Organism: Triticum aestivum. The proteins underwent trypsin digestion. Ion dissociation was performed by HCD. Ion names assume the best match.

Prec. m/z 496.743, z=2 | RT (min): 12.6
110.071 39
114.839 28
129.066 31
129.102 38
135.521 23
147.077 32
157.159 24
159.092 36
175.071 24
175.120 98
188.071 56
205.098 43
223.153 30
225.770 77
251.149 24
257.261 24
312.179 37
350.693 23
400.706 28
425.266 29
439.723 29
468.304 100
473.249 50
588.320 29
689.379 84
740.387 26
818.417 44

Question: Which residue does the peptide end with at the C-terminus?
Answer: R, that is, arginine.

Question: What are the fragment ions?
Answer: 175.120 [y1+] | 312.179 [y2+] | 425.266 [y3+] | 588.320 [y4+] | 689.379 [y5+] | 818.417 [y6+] | 175.071 [b2+] | 400.706 [y6-H2O++] | 147.077 [a2+] | 251.149 [int. LH] | 110.071 [H immonium]

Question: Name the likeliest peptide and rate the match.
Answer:
1. SSETYLHR - very strong

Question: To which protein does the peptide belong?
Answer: RNA helicase (LOC123144934, A0A3B6NRI7), residues 466 to 473; it is shared, with other genes numbering 2.